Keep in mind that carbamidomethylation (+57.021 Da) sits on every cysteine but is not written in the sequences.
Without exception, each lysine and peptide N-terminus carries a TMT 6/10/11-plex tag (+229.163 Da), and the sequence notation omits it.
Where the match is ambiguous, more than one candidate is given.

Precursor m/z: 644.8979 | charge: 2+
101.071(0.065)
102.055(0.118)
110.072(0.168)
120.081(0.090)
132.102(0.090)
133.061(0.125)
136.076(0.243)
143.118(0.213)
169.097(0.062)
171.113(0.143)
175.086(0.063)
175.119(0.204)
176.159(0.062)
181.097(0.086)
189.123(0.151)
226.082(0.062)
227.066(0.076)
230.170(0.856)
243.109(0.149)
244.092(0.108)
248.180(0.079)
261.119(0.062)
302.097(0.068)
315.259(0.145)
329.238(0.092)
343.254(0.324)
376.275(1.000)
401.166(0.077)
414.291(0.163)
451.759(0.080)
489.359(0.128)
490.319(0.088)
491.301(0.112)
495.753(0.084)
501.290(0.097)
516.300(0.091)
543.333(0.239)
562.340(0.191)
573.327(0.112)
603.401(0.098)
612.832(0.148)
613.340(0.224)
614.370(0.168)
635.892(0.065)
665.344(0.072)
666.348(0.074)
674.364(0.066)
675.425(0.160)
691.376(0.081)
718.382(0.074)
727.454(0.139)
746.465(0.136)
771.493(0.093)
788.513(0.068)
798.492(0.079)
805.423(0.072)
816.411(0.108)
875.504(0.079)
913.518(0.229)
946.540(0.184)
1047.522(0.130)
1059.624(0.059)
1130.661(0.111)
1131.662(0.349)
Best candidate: LAEALADK
How sure: 0.99
Mass error: +0.7 ppm | Matched intensity: 47% | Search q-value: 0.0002 | Residues whose order the peaks leave open: none
Peaks accounted for:
376.28  y1
230.17  intact tag
343.25  b1
543.33  b3
913.52  b7
562.34  y3
946.54  y7
614.37  b4
414.29  b2
675.43  y4
315.26  a1
727.45  b5
746.47  y5
102.06  imm E
491.30  y2
875.50  y6
798.49  b6
635.89  parent-H2O++

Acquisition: In terms of species, the sample is from Oceanidesulfovibrio marinus. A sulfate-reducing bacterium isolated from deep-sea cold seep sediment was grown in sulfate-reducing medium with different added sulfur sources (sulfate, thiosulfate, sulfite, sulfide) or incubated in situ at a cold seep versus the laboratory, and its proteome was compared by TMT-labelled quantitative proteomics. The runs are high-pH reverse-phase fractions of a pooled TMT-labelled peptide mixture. Sample conditions: run type: fraction series; strain: CS1; material: cells. The protein sample was treated with trypsin for digestion. Fragmentation by HCD; spectra measured on Q Exactive Plus.